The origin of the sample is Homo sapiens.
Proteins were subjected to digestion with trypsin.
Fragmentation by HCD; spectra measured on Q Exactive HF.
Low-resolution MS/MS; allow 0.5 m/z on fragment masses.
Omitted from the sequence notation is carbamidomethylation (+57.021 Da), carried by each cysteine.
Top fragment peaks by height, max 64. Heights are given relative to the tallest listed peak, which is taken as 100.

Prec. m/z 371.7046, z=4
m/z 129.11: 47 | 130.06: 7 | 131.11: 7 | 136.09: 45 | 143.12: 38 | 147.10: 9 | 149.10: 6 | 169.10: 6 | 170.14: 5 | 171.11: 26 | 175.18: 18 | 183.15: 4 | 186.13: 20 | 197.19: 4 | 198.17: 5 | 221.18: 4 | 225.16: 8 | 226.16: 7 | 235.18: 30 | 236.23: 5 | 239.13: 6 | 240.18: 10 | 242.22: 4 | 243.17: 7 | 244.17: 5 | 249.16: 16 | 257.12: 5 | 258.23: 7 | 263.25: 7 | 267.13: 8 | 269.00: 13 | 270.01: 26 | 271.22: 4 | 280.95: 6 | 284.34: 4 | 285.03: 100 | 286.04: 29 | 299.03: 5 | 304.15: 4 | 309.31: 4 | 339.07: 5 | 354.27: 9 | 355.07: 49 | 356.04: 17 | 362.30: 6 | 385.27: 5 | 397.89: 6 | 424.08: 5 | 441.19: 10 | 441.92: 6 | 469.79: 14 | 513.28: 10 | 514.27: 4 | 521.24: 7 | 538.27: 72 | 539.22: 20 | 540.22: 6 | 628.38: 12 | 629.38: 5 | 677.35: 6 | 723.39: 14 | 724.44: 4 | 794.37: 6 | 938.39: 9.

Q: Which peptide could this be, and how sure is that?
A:
#1 AVVYIGSAGKPHER (99%)

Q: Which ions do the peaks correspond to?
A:
538.27  y4
136.09  immonium Y
143.12  a2
171.11  b2
539.22  y4 isotope
175.18  y1
723.39  y6
469.79  y9++
441.19  y3
513.28  b11-H2O++
938.39  y9
521.24  y4-NH3
794.37  y7
397.89  y7++
304.15  y2
724.44  y6 isotope
242.22  a3
221.18  y3++

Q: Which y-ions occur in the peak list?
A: y1, y2, y3, y4, y6, y7 and y9.

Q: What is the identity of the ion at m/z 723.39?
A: The peak at m/z 723.39 is assigned to y6, which represents the last 6 residues (GKPHER), charge 1+.

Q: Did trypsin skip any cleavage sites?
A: Count: 0.

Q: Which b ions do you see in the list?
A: b2.